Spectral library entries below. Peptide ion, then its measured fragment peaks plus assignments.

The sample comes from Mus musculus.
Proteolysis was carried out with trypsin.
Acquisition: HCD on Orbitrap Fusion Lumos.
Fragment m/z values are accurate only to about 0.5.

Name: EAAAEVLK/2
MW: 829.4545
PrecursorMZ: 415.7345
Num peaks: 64
126.08 999
127.07 80
129.14 354 y1-H2O
130.12 413 y1-NH3
143.13 27
145.08 157
147.15 696 y1
148.16 28
173.12 103 a2
175.16 65
183.15 31 b2-H2O
185.16 34
190.17 76
201.18 53 b2
211.19 44
221.15 45
228.15 164
229.16 125
242.21 72 y2-H2O
243.17 33
249.07 46
260.23 413 y2
261.19 47
272.21 54 b3
297.22 30
300.19 128
305.17 30
322.23 32
325.16 181 b4-H2O
326.18 56
329.81 61
343.22 183 b4
344.19 31
357.19 175
358.19 55
359.21 183 y3
371.24 26
381.21 30
386.07 34
399.26 135
400.24 51
423.30 29
428.26 35
444.22 29 a5
454.15 119 b5-H2O
455.16 50 b5-H2O+i
456.25 100
470.30 183 y4-H2O
471.31 47
472.21 142 b5
473.30 36 b5+i
477.20 71
478.22 90
488.31 338 y4
489.30 99 y4+i
520.25 42
537.26 90
543.22 32
553.23 34 b6-H2O
571.28 56 b6
658.40 148
659.38 54
715.44 513
716.49 214
Confidence: confident